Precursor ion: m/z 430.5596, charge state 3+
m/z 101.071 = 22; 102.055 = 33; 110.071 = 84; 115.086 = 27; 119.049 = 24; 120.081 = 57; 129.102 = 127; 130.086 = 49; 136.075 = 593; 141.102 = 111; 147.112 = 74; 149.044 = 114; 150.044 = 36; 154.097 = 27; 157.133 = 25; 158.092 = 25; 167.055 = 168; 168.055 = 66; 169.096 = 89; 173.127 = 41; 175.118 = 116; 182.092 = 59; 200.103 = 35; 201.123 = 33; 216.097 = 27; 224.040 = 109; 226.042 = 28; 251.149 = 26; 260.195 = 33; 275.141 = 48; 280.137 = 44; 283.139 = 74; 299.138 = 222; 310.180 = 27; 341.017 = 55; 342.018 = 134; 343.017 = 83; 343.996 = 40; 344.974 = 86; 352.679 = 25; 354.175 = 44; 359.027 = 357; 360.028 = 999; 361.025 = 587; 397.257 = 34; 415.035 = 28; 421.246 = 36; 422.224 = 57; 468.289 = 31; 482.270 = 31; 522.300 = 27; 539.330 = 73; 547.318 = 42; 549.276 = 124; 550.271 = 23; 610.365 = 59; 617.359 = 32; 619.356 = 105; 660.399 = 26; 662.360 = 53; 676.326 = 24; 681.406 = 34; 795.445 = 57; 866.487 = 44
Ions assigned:
mz,ion
147.11,y(1) +K
260.20,y(2) +I
397.26,y(3) +H
468.29,y(4) +A
539.33,y(5) +A
610.37,y(6) +A
681.41,y(7) +A
795.45,y(8) +N
866.49,y(9) +A
482.27,y(10)²⁺ +P
129.10,y(1)-H2O
130.09,y(1)-NH3
522.30,y(5)-NH3
299.14,a(2)
280.14,internal AAH
283.14,internal PAN
354.18,internal PANA
110.07,H immonium
136.08,Y immonium
What it could be: {"YYPANAAAAHIK": 0.99}
Modifications: none; Elemental formula: C60H88N16O16; Monoisotopic mass: 1288.6564 Da

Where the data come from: Enzyme used for proteolysis: trypsin. Run on Q Exactive HF.